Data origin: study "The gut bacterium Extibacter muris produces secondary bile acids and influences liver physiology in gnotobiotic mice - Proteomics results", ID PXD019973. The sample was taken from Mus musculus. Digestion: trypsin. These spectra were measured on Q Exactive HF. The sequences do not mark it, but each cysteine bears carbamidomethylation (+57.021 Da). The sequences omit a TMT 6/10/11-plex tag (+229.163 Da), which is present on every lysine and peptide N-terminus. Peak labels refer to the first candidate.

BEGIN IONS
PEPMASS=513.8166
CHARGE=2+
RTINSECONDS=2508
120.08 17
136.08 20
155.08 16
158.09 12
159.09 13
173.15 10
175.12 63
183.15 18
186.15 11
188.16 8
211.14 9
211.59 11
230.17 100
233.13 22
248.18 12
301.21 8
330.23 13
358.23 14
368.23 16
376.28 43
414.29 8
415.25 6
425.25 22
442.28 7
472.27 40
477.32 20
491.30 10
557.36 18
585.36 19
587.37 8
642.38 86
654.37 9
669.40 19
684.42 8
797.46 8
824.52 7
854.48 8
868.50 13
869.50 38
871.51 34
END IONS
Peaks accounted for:
- 158.09: y1-NH3
- 175.12: y1
- 230.17: tag ion
- 330.23: a1
- 358.23: b1
- 368.23: y3-NH3
- 415.25: b2
- 425.25: y4-NH3
- 442.28: y4
- 472.27: b3
- 557.36: a4
- 585.36: b4
- 642.38: b5
- 669.40: y7
Assignment: QGGLGPIR (confidence 99%)
Modified residues: only the fixed ones; Elemental formula: C42[13C]4H80N13[15N]O12; Matched intensity: 53%; Bonds covered: 6 of 7; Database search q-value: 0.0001; Protein: Peroxiredoxin-4 (Prdx4, O08807); Protein's organism: Mus musculus; Measured neutral mass: 1025.619 Da